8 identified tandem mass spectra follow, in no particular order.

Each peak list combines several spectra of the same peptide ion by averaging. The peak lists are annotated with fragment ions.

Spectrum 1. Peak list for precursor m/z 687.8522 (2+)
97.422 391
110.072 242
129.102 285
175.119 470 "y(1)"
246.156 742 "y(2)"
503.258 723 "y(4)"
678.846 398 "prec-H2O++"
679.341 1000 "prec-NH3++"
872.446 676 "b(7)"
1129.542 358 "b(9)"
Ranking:
- KTREELDQEAR (90%)
Modified residues: none

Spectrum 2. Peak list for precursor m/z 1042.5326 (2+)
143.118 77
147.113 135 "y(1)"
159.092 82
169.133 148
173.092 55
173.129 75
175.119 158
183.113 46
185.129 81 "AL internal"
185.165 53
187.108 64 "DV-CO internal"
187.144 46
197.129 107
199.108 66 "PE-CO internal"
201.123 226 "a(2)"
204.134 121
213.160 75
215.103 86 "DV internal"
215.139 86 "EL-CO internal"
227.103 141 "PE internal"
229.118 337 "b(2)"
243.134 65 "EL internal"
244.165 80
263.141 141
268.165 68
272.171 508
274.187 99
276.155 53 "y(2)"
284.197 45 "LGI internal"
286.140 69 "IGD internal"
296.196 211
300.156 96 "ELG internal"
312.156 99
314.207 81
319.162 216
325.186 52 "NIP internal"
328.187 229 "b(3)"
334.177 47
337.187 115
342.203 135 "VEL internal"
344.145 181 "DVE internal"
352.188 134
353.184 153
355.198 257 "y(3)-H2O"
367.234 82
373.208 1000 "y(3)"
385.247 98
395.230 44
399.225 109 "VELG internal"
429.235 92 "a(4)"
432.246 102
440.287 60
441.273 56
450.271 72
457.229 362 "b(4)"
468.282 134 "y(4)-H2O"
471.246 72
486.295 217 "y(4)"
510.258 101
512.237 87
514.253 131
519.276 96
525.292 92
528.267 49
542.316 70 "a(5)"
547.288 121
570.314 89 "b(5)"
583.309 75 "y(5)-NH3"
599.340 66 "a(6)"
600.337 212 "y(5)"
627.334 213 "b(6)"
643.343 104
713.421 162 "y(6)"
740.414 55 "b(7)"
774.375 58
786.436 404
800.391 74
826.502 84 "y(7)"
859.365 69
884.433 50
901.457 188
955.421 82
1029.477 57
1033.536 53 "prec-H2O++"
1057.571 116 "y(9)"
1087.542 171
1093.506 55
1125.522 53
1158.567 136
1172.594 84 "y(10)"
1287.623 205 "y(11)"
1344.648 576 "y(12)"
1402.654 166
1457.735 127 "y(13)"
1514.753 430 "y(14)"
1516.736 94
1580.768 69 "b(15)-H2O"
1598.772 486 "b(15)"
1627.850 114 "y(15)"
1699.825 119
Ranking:
- LDVELGIGDDC[Carbamidomethyl]ALLNIPEK (99%)
Modified residues: carbamidomethylation on C11

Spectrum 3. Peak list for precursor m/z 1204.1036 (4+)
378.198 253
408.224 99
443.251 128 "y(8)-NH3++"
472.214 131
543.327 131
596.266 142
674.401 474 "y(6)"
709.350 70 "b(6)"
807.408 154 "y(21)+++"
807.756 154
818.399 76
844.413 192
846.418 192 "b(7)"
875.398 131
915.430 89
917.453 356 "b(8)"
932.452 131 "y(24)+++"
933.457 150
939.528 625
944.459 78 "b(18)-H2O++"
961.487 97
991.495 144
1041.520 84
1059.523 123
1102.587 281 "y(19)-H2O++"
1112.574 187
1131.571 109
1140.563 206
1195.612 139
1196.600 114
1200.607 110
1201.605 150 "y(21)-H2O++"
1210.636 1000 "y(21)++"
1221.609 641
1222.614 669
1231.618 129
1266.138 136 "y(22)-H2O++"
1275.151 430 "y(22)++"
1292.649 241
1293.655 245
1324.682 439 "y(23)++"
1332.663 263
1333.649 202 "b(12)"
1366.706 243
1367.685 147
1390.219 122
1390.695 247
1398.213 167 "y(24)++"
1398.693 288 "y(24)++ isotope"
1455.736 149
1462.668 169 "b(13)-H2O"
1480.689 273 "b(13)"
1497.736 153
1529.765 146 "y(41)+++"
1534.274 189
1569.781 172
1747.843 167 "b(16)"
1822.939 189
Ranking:
- LIDYGFHAPTMSFPVAGTLM[Oxidation]VEPTESESKVELDRFIDAMLAIR (85%)
- something unlisted (15%)
Modified residues: oxidation on M20

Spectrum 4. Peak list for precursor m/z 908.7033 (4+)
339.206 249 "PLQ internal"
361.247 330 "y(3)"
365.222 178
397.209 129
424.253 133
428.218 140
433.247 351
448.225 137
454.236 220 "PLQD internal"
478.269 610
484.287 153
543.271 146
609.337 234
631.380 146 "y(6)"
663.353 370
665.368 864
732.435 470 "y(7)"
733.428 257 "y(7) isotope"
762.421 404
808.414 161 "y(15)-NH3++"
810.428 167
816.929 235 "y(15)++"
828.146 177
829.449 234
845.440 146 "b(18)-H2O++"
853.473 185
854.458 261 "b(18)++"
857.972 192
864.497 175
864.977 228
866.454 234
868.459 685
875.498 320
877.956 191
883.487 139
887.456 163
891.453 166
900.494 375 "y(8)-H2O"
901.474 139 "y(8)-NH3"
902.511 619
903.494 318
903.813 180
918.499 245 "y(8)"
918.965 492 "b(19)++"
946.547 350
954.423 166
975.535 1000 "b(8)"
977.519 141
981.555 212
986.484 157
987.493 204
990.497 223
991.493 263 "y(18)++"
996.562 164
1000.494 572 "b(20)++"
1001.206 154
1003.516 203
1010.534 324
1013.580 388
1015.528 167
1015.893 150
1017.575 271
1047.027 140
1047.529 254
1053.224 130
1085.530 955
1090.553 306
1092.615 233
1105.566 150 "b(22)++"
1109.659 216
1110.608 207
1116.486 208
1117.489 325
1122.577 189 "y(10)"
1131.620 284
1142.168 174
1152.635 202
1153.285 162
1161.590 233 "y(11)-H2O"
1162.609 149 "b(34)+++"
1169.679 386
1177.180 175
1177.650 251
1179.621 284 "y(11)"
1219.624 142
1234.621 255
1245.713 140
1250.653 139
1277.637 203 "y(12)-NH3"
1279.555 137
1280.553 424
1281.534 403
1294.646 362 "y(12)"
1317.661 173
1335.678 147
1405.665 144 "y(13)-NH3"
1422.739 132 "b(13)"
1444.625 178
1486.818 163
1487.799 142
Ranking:
- KLVEKYDVSTTGTGGGGGEYPLQDGFGWTNGVTLK (90%)
Modified residues: none

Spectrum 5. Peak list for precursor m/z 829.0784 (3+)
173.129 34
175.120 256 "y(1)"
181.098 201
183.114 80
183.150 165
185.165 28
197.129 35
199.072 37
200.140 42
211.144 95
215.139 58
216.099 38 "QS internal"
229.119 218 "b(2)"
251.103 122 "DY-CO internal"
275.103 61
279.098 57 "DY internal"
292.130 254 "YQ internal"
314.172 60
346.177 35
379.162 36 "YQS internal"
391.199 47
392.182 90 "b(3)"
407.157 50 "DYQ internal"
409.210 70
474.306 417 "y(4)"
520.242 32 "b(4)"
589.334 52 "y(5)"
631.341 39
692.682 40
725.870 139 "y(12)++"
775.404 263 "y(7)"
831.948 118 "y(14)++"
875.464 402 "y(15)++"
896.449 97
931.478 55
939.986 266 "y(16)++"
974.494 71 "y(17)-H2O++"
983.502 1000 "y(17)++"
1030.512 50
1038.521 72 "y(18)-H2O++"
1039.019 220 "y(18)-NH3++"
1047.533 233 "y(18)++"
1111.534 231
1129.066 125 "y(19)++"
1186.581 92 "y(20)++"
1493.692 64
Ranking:
- LDYQSESLVNEIYRGEDSIVR (99%)
Modified residues: none

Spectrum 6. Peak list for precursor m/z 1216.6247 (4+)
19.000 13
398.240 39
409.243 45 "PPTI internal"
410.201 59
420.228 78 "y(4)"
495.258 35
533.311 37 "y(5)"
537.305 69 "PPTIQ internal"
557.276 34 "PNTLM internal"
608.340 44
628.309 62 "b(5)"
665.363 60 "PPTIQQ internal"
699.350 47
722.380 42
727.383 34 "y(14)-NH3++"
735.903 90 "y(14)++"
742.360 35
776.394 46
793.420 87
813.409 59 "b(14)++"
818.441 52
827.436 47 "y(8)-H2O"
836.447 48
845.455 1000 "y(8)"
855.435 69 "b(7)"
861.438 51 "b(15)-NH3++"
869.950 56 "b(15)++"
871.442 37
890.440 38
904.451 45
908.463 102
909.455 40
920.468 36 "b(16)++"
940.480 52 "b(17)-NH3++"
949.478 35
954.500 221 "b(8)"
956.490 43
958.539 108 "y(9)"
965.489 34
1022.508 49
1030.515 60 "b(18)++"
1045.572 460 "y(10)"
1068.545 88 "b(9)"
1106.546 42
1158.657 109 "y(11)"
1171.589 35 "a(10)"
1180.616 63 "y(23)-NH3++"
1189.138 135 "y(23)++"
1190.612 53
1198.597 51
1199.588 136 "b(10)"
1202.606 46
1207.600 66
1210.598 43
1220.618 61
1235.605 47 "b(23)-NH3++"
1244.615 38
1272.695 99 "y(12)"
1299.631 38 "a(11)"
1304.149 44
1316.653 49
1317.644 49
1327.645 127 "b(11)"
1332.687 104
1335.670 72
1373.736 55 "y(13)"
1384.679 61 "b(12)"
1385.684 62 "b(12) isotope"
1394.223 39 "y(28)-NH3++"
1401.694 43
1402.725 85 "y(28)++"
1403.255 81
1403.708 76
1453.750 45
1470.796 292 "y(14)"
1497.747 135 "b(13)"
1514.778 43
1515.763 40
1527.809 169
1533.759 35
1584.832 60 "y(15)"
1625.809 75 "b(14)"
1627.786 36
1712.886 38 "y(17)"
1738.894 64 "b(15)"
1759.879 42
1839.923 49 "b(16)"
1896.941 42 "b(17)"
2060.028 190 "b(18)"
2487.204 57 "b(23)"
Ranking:
- LDENRNLVNMQGLQLTGYPATGTPPTIQQGANPTNISIPNTLMAAK (99%)
Modified residues: none

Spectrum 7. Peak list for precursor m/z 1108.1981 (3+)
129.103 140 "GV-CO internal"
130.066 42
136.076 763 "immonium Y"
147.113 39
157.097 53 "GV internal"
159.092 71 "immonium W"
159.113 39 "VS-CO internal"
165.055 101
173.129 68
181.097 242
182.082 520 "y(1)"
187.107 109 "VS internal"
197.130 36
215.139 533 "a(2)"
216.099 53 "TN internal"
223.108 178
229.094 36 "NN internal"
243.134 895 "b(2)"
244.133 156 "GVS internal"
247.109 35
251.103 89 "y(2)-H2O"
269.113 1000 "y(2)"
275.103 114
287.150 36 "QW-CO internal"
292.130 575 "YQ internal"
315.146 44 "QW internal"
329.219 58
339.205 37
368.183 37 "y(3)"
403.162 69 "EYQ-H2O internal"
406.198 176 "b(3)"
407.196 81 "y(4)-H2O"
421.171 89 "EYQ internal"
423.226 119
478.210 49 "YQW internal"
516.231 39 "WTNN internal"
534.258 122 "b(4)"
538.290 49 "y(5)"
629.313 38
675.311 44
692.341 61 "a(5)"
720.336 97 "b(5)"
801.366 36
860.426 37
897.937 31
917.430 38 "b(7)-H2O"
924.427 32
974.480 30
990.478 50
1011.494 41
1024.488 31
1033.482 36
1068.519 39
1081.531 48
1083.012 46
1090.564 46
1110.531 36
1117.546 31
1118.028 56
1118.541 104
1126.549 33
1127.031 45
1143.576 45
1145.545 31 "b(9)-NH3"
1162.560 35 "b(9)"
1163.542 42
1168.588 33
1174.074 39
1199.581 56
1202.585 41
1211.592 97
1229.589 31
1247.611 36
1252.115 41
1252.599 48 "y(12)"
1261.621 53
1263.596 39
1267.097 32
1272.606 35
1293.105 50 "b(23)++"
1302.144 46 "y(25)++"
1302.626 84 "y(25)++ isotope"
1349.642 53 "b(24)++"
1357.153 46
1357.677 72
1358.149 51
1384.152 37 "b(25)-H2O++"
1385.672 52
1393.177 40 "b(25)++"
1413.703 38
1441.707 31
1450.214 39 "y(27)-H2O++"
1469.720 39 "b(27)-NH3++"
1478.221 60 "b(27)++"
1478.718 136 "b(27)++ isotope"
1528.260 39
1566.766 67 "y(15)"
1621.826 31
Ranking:
- LEYQWTNNIGDAHTIGTRPDNGMLSLGVSY (90%)
Modified residues: none

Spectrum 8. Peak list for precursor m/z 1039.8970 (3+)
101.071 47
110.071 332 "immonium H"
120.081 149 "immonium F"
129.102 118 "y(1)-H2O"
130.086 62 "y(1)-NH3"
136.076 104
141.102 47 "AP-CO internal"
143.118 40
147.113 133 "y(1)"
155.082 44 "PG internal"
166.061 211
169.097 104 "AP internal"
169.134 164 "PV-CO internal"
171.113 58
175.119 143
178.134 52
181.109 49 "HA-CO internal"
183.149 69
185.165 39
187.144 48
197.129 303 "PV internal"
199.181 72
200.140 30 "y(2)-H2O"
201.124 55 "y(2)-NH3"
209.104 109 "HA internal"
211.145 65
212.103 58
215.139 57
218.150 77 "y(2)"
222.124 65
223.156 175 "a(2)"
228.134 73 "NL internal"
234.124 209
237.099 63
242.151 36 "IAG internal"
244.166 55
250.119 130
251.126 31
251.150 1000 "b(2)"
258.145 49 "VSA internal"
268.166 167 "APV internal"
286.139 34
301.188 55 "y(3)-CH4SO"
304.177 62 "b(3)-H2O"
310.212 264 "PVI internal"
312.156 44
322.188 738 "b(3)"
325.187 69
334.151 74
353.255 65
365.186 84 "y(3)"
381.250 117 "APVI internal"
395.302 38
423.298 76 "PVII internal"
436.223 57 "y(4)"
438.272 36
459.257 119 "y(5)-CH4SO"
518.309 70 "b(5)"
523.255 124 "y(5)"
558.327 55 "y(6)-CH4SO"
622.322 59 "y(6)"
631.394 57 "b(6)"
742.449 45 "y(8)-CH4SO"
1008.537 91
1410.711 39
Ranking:
- LHAPVIIAGTPGTFTHAGTENLLALVSAM[Oxidation]AK (90%)
Modified residues: oxidation on M29

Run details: This one is from Escherichia coli. The experiment used HCD for fragmentation.